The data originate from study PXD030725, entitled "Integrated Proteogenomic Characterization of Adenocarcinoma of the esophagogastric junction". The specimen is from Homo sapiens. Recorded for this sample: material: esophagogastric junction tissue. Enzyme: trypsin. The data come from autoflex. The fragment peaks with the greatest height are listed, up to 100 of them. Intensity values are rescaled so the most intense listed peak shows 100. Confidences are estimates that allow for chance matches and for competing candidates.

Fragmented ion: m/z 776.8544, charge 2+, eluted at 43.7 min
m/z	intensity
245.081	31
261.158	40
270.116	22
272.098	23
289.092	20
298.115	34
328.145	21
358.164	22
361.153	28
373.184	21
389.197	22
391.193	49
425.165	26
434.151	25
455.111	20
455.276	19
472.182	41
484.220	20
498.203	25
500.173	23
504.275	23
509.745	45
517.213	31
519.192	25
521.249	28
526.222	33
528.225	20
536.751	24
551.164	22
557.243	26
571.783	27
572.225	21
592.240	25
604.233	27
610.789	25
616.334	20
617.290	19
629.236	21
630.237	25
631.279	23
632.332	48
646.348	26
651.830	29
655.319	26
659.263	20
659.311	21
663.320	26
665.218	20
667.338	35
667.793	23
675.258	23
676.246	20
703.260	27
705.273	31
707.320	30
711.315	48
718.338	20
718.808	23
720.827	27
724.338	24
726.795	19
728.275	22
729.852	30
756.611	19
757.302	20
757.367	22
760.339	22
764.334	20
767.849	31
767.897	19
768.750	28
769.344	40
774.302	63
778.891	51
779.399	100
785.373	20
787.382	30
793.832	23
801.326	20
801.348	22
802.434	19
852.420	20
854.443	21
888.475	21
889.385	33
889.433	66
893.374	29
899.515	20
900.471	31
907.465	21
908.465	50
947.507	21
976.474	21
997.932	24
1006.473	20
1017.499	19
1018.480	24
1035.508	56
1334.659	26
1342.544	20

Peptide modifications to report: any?
Yes, the following: carbamidomethylation on C4.

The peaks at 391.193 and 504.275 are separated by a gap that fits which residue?
The match is leucine or isoleucine (L/I): gap 113.082, residue mass 113.084.

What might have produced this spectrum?
EDLC(+57.02)QQFQLSER (confident)

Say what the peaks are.
y6	779.399
y7-H2O	889.433
b6	774.302
y8	1035.508
y3	391.193
y5	632.332
y8-NH3++	509.745
parent-H2O++	767.849
b2	245.081
y8-NH3	1018.480
b4-H2O	500.173
y4	504.275
b3	358.164
y7	907.465
y3-H2O	373.184
y8-H2O	1017.499

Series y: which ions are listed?
y3, y4, y5, y6, y7 and y8.

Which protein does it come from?
SWI/SNF-related matrix-associated actin-dependent regulator of chromatin subfamily A-like protein 1 (SMARCAL1, Q9NZC9), residues 765 to 776.